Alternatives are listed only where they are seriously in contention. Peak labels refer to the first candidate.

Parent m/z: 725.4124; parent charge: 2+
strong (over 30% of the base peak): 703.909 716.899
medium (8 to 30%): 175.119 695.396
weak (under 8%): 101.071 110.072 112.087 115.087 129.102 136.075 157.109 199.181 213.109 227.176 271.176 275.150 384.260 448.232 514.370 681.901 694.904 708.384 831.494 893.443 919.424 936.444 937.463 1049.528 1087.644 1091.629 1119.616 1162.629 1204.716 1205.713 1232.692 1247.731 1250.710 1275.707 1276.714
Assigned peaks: y1 +R 175.12, y4 +LLI 514.37, y7 +STE 831.49, b3 +RYQ 448.23, b7 936.44, b8 +L 1049.53, b9 +L 1162.63, b10 +I 1275.71, y1-H2O 157.11, y2-NH3 271.18, y3-NH3 384.26, b7-NH3 919.42, precursor-NH3++ 716.90, imm Q 101.07, imm R-NH3 112.09, imm Y 136.08
First choice: RYQK[Carbamyl]STELLIR
Chance of being right: 80%
Alternative assignments: [Carbamyl]-RYQKSTELLIR (5%)
Observed mass: 1448.810 Da

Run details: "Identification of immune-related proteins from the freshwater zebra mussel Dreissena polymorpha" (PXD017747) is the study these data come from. Source species: Dreissena polymorpha. Proteins were proteolysed with trypsin. Instrument of acquisition: Q Exactive HF.